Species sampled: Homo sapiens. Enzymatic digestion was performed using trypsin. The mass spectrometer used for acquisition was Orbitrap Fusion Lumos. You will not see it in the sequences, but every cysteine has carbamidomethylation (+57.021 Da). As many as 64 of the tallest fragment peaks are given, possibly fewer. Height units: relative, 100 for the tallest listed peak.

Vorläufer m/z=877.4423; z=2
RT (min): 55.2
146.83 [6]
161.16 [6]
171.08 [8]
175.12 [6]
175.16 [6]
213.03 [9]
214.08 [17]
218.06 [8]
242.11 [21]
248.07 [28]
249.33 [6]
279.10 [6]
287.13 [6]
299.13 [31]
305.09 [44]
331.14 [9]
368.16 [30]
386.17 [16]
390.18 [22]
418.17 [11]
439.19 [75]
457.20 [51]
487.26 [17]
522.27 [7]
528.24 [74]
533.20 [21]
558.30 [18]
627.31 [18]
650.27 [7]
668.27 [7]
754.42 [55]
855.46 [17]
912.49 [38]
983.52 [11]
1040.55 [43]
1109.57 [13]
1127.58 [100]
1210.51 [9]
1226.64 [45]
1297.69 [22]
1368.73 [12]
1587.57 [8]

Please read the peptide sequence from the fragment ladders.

Precursor m/z 877.4423 at 2+ works out to 1752.870 Da neutral mass.

y ladder from the C-terminus, baseline water + proton = 19.018:
y1 175.12: +156.10 = R
y? 487.26: +312.14 = a gap, left open
y? 558.30: +71.04 = A
y? 754.42: +196.12 = perhaps P + V (order unknown)
y? 855.46: +101.04 = T
y? 912.49: +57.03 = G
y? 983.52: +71.03 = A
y? 1040.55: +57.03 = G
y? 1127.58: +87.03 = S
y? 1226.64: +99.06 = V
y? 1297.69: +71.05 = A
y? 1368.73: +71.04 = A
From the last y ion up to MH+: 385.15 = a gap, left open

b series, N-terminal residue first, counted from a proton (1.007):
b? 171.08: +170.07 = a gap, left open
b? 242.11: +71.03 = A
b? 299.13: +57.02 = G
b? 386.17: +87.04 = S
b? 457.20: +71.03 = A
b? 528.24: +71.04 = A
b? 627.31: +99.07 = V

That gives <170.07>AGSAAVSGAGT<196.12>A<312.14>R; these steps do not settle the rest.

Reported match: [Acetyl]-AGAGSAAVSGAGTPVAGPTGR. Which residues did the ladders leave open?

170.07: [Acetyl]-AG, 170.069 by calculation
196.12: PV, 196.121 by calculation
312.14: GPTG, 312.143 by calculation
Calculated mass 1752.875 Da; observed 1752.870 Da.

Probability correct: 99%
Marked peaks: 175.12 y1 +R, 487.26 y5, 558.30 y6 +A, 754.42 y8 +PV, 855.46 y9 +T, 912.49 y10 +G, 983.52 y11 +A, 1040.55 y12 +G, 1127.58 y13 +S, 1226.64 y14 +V, 1297.69 y15 +A, 1368.73 y16 +A, 171.08 b2 +[Acetyl]-AG, 242.11 b3 +A, 299.13 b4 +G, 386.17 b5 +S, 457.20 b6 +A, 528.24 b7 +A, 627.31 b8 +V, 1109.57 y13-H2O, 368.16 b5-H2O, 439.19 b6-H2O, 287.13 int(AGSA)